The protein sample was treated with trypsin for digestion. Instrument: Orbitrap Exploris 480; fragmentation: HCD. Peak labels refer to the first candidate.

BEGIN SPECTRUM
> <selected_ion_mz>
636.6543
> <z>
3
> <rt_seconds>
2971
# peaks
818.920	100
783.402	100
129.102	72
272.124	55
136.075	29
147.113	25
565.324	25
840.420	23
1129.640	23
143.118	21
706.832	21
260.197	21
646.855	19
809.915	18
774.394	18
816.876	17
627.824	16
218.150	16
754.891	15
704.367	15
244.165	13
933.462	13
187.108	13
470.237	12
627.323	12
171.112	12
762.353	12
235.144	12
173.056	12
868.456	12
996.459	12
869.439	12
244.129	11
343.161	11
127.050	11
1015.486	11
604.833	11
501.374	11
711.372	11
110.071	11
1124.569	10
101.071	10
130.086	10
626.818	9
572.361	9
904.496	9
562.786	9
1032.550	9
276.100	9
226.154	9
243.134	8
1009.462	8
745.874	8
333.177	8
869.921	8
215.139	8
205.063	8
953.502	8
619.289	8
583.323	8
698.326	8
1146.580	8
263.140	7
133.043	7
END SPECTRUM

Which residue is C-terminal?
Residue: lysine (K).

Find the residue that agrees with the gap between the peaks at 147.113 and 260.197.
With a residue mass of 113.084, leucine or isoleucine (L/I) matches the gap of 113.084.

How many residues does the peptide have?
Residue count: 18.

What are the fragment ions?
147.113 → y1 +K
260.197 → y2 +L
501.374 → y4 +LK
904.496 → y8
1129.640 → y10 +PK
565.324 → y10 2+
646.855 → y11 2+ +Y
704.367 → y12 2+ +D
754.891 → y13 2+ +T
783.402 → y14 2+ +G
818.920 → y15 2+ +A
868.456 → y16 2+ +V
173.056 → b2 +GD
272.124 → b3 +V
343.161 → b4 +A
129.102 → y1-H2O
130.086 → y1-NH3
774.394 → y14-H2O 2+
809.915 → y15-H2O 2+
244.129 → a3
143.118 → internal-VA-CO
171.112 → internal-VA
226.154 → internal-PK
133.043 → imm(C(cam))
136.075 → imm(Y)

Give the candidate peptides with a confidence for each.
GDVAGTDYPKAC(cam)GDLKLK 99%
Probably mixed in: AGM(ox)GYC(cam)GAGNIEQLHDAK (3+), giving y2 218.150, b3 276.100, y3 333.177, y4 470.237, y5 583.323, y7 840.420, y8 953.502, y10 1124.569